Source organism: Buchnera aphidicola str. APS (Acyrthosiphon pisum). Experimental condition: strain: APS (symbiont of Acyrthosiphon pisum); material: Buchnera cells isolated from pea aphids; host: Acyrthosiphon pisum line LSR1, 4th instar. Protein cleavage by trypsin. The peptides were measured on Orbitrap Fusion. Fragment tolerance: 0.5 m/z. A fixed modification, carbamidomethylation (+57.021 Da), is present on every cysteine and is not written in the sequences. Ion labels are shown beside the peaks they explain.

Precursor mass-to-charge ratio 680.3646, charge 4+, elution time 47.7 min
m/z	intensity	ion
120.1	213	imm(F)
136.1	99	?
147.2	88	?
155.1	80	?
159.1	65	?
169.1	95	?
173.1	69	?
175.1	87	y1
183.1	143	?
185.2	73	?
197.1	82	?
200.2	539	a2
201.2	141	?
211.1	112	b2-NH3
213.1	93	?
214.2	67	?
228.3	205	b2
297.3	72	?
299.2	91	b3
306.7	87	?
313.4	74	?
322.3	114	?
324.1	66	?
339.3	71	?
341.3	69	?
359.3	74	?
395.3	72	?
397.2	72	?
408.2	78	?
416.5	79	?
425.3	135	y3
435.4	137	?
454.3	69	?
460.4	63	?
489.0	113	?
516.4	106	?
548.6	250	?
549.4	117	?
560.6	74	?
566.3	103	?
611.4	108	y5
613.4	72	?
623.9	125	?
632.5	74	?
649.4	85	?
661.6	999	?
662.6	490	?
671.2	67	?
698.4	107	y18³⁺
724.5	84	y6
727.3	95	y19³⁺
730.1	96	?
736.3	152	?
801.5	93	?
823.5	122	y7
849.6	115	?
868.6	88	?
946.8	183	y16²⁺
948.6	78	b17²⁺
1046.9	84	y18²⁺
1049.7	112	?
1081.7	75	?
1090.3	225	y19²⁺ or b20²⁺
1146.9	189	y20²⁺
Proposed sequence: NIAQLSSINNLDHISFQVIADHIR - confident
Monoisotopic mass: 2717.4249 Da
Share of listed intensity explained: 32%
Cleavages seen: 11 of 23
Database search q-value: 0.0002
Stretches of unproven order: N1-I2, S7-I8, N9-Q17, A20-D21, H22-I23